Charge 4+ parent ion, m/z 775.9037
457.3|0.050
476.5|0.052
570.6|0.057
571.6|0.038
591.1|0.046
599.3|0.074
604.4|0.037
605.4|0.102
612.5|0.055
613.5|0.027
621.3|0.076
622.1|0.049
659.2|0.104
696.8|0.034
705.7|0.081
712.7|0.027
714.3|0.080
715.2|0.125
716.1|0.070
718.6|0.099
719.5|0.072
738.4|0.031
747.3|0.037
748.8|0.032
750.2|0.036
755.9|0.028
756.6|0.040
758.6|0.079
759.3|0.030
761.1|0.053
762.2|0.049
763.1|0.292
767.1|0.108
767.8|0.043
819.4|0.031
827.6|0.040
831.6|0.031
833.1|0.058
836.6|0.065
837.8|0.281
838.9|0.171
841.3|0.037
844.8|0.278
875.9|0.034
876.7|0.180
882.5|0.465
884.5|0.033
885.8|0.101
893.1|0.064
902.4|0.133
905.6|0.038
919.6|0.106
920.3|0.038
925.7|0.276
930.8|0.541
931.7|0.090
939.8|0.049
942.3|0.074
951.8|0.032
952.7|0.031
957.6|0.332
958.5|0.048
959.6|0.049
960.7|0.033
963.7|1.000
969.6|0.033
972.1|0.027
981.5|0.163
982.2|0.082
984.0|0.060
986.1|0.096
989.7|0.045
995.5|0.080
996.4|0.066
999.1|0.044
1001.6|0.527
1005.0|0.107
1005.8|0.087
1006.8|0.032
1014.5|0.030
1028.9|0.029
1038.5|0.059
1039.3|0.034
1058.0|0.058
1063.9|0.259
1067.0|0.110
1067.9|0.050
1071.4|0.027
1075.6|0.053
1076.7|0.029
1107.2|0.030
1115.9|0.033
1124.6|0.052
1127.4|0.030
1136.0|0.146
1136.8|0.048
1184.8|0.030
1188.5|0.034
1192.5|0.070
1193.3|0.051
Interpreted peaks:
* 457.3 = b4
* 605.4 = y5
* 714.3 = b13^2
* 718.6 = y6
* 763.1 = y13-H2O^2
* 831.6 = y7
* 837.8 = y14^2
* 882.5 = y23^3
* 902.4 = y15^2
* 930.8 = y16^2
* 969.6 = b8
* 981.5 = y17^2
* 1001.6 = y26^3
* 1067.0 = y19^2
* 1075.6 = y9
* 1076.7 = y9 M+1
* 1136.0 = b20^2
Possible peptides:
  VNNEIRQDGNTGEMILKIDELIEEISK | 99%
Modified residues: none
Chemical formula: C131H222N36O48S
Monoisotopic mass: 3099.5758 Da
Explained intensity: 32%
Source protein: Uncharacterized protein SAV0968 (SAV0968, Q99VC2)
Protein positions: 224-250
Taxon: Staphylococcus aureus
Neutral mass: 3099.586 Da
Stretches of unproven order: N2-E4, I5-D8, G9-N10, M14-I18, D19-E20, E23-K27

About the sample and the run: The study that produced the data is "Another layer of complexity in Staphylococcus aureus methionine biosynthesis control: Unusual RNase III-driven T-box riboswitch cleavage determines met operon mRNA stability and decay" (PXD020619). Taxon: Staphylococcus aureus subsp. aureus str. Newman. Recorded for this sample: strain: Newman; material: cells; medium: chemically defined medium without methionine; treatment: methionine addition after methionine deprivation; dose: 10 mM methionine; time: 240 min after methionine addition; method: Orbitrap Elite, label-free. The proteins had been digested by trypsin. Fragmentation was done with CID. Fragment masses are of low resolution, good to about 0.5 m/z.